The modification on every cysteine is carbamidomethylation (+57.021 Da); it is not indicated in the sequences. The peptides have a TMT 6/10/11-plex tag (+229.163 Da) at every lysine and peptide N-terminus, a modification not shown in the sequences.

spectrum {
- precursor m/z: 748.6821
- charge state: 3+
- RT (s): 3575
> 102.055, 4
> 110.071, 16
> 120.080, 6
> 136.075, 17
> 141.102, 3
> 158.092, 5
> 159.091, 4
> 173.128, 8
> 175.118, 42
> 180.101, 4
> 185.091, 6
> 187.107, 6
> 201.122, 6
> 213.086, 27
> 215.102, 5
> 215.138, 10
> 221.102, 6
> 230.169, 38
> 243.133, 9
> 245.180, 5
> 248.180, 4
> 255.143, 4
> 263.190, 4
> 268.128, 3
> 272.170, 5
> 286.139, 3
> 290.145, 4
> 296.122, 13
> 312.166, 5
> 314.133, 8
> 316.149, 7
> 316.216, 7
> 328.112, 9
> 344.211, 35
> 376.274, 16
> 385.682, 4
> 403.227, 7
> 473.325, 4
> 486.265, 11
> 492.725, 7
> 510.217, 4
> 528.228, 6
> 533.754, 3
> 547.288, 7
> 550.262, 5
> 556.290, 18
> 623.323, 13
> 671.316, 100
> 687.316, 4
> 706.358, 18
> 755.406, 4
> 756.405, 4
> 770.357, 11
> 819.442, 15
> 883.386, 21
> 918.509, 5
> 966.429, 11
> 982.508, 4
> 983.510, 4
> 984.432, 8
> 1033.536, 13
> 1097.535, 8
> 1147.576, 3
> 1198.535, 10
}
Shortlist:
1. NPDDPDTVDVIM[Oxidation]HM[Oxidation]LDR (0.99)
Modifications: oxidation on M12 and oxidation on M14
Monoisotopic mass: 2243.0401 Da
Precursor error: -7.0 ppm
Explained intensity: 70%
Neutral mass: 2243.024 Da
Residues whose order the peaks leave open: P2-D3, P5-D6, V8-D9, V10-M12
Fragment ions:
  110.071 H immonium
  158.092 y1-NH3
  173.128 internal TV-CO
  175.118 y1
  185.091 internal PD-CO
  187.107 internal VD-CO
  201.122 internal TV
  213.086 internal PD
  215.102 internal VD
  230.169 whole tag
  290.145 y2
  296.122 internal PDT-H2O
  314.133 internal PDT
  316.149 internal DTV
  316.216 a1
  328.112 internal PDD
  344.211 b1
  403.227 y3
  486.265 y4-CH4SO
  528.228 internal PDTVD
  550.262 y4
  556.290 b3
  623.323 y5-CH4SO
  671.316 b4
  687.316 y5
  770.357 y6-CH4SO
  883.386 b6
  966.429 b7-H2O
  982.508 y8-CH4SO
  983.510 y8-CH4SO 13C
  984.432 b7
  1097.535 y9-CH4SO
  1198.535 b9

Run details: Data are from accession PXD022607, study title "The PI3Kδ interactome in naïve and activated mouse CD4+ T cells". Organism of origin: Mus musculus. Sample conditions: material: CD4+ T cell blasts; extract: streptavidin affinity purification; mixed: p110δ-AviTag vs control pull-down, unstimulated vs TCR-stimulated. The digesting enzyme was trypsin. Precursors were fragmented using HCD; instrument: Q Exactive Plus.